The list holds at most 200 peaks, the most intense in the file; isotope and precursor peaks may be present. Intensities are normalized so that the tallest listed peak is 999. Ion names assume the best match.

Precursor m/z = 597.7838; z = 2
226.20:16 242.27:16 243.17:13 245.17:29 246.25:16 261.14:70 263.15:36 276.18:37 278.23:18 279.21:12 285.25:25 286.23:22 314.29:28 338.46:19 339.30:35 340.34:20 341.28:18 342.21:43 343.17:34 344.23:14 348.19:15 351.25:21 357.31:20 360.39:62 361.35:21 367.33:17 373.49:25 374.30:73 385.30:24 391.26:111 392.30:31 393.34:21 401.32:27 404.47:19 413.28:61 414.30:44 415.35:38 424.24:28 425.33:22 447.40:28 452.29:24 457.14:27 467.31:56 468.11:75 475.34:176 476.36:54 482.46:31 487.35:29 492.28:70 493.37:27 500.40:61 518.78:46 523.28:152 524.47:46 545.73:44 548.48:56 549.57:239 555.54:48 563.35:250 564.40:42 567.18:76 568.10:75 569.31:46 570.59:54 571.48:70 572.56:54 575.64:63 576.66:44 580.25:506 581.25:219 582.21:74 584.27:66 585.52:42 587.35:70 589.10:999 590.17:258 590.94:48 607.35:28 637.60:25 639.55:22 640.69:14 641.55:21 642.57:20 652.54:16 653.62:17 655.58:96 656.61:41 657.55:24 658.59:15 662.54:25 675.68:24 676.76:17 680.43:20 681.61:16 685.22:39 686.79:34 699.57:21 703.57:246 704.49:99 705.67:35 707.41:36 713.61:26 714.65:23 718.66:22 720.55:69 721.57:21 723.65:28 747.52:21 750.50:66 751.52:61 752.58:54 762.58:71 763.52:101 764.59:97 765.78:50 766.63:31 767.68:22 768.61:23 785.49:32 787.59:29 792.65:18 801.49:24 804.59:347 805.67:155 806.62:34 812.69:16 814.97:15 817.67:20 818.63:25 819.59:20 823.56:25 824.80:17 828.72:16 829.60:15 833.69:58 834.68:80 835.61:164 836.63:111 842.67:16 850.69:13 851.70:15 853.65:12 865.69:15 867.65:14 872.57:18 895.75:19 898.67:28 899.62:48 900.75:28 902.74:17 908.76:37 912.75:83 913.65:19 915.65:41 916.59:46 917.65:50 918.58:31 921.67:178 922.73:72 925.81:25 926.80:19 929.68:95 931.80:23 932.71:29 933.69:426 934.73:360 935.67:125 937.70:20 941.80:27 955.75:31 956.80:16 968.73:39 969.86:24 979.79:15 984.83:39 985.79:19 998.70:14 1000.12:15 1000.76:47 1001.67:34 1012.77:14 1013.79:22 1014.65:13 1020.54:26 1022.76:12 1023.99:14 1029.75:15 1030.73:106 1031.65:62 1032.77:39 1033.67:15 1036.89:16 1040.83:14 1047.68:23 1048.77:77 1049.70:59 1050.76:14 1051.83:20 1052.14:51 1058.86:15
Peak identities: 360.39 is y3, 361.35 is y3 isotope, 374.30 is b3-NH3, 391.26 is b3, 392.30 is b3 isotope, 475.34 is y4 or b4-NH3, 589.10 is parent-H2O²⁺, 607.35 is b5, 703.57 is y6, 704.49 is y6 isotope, 720.55 is b6, 721.57 is b6 isotope, 804.59 is y7, 805.67 is y7 isotope, 835.61 is b7, 836.63 is b7 isotope, 933.69 is y8, 1030.73 is b9-H2O or y9-NH3, 1047.68 is y9
First choice: FNETDLDVNK
Confidence: very high, 99%
Not ruled out: n/a
Modified residues: none
Theoretical neutral mass: 1193.5564 Da
Bonds covered: 7 of 9
Protein match: Triosephosphate isomerase (tpiA, Q6MSF2)
Neutral mass: 1193.553 Da
Peptide ends: one end was not made by the enzyme
Residues whose order the peaks leave open: V8-K10

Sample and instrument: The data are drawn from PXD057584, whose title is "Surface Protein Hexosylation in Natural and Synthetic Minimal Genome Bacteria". Species listed for the study: Mycoplasmoides genitalium G37 and Mycoplasma mycoides subsp. capri str. GM12. Experimental condition: strain: JCVI-Syn3A; material: membrane-enriched cell fraction; genotype: synthetic minimal genome; medium: SP4 medium with 3 mg/mL maltose; time: stationary phase; extract: trypsin/Lys-C digest, C18 cleanup. Enzymatic digestion was performed using trypsin. The mass spectrometer was LTQ Orbitrap Velos Pro. Low-resolution MS/MS; allow 0.5 m/z on fragment masses.